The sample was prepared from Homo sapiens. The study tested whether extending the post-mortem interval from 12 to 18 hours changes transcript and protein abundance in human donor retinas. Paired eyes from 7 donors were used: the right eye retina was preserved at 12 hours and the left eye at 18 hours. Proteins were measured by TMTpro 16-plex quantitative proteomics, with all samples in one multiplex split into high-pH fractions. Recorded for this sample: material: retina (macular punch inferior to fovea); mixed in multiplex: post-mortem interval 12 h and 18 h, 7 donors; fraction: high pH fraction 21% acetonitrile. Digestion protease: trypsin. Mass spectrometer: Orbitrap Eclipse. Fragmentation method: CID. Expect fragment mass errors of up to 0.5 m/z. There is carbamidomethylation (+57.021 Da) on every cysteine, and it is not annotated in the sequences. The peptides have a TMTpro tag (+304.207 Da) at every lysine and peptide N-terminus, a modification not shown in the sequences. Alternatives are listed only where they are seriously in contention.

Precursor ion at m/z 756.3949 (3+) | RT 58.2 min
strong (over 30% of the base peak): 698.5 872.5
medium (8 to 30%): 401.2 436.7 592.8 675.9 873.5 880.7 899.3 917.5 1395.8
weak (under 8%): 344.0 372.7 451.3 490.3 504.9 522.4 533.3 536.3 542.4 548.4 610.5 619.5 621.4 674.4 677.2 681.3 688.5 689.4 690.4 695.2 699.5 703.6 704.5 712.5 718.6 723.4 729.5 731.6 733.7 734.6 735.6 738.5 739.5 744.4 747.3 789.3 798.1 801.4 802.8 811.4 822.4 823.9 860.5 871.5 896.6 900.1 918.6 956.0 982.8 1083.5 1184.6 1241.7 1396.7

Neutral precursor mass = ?
2266.163 Da, from (m/z − 1.00728) × 3.

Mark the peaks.
y4 (490.3), y6 (690.4), y8 (860.5), y9 (917.5), y12 (1184.6), y12 2+ (592.8), y13 (1241.7), y13 2+ (621.4), y15 (1395.8), y15 2+ (698.5), y21 2+ (896.6), b4 (533.3), b7 (744.4), b8 (801.4), b9 (872.5), b9 2+ (436.7), b12 (1083.5), b12 2+ (542.4), b14 2+ (619.5), b15 2+ (675.9), b16 2+ (704.5), b20-H2O 2+ (880.7), b2-H2O or b8 2+ (401.2), b9 M+1 (873.5), y9 M+1 (918.6), y15 M+1 (1396.7)

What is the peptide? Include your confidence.
GGGGPGGGAPGGPGLGLGSLGEER (near certain, 99%)

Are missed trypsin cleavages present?
No site was missed.